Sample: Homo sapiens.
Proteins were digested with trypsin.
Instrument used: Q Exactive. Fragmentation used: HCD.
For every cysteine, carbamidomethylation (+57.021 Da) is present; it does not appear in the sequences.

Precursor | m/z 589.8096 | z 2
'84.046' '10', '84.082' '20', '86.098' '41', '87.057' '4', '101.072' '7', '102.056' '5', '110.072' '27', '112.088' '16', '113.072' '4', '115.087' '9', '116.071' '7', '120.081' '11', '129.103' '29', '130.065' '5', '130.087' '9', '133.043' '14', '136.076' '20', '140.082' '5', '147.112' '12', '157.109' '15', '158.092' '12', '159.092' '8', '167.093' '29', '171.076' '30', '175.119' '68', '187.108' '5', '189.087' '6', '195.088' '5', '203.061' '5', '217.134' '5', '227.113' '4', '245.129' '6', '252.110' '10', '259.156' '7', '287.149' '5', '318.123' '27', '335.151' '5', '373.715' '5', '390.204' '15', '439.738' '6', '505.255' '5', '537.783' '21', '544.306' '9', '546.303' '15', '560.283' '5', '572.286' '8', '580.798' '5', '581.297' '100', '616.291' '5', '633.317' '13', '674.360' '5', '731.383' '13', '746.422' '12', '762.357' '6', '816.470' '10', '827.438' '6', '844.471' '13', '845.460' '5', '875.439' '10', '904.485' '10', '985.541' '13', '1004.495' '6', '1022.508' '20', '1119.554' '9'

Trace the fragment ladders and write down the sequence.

The neutral mass of the precursor (m/z 589.8096, 2+) is 1177.605 Da.

y ladder as read from the C-terminus, with water plus a proton (19.018) as the base:
y1 175.119: +156.101 = R
y2 335.151: +160.032 = C(+57.02)
y4 505.255: +170.104 = a gap that fits A + V, or G + L/I (order open)
y5 633.317: +128.062 = Q
y6 762.357: +129.040 = E
y7 875.439: +113.082 = L/I
y8 1022.508: +147.069 = F
From the last y ion up to MH+: 156.10 = R

Series: b; read from: N-terminus; start: a proton (1.007):
b 546.303: +545.296 = a gap of unknown composition
b 674.360: +128.057 = Q
b 731.383: +57.023 = G
b 844.471: +113.088 = L/I
b 1004.495: +160.024 = C(+57.02)
From the last b ion up to MH+ less water: 156.11 = R

The matching sequence is RFLEQGICR, which has a calculated mass of 1177.603 Da. Caveat: nothing in these steps tells L from I.

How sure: near certain
Ion assignments: 581.297: precursor-NH3++, 175.119: y1, 86.098: immonium L/I, 318.123: y2-NH3, 1022.508: y8, 112.088: immonium R-NH3, 157.109: y1-H2O, 546.303: b4, 390.204: FLE internal, 133.043: immonium C(cam), 844.471: b7, 633.317: y5, 731.383: b6, 158.092: y1-NH3, 120.081: immonium F, 875.439: y7, 816.470: a7, 84.046: immonium E-H2O, 101.072: immonium Q, 1004.495: b8, 762.357: y6, 827.438: b7-NH3, 616.291: y5-NH3, 505.255: y4, 102.056: immonium E, 674.360: b5, 287.149: b2-NH3, 580.798: precursor-H2O++, 335.151: y2